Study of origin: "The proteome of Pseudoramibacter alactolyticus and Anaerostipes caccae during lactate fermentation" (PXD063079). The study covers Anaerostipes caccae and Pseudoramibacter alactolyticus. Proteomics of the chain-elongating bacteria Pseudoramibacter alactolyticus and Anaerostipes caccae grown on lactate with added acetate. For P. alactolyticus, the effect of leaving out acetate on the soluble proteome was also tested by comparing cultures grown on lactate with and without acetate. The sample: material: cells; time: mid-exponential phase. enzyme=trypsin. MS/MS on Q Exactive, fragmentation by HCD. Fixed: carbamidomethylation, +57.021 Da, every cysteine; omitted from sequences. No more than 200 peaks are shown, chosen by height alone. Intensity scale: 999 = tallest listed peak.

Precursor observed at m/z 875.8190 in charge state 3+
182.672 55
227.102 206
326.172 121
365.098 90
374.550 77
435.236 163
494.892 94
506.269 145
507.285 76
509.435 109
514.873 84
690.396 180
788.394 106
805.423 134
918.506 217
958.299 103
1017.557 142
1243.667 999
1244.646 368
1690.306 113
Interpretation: ALLTGTCAPLSALIPEVIDALAPYR (confidence 90%)
PTMs: only the fixed ones
Bond coverage: 8 of 24
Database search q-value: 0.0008
Species: Pseudoramibacter alactolyticus
Assigned peaks:
435.236	y(3)
506.269	y(4)
690.396	y(6)
805.423	y(7)
918.506	y(8)
1017.557	y(9)
1243.667	y(11)
788.394	b(8)
227.102	PE internal
326.172	PEV internal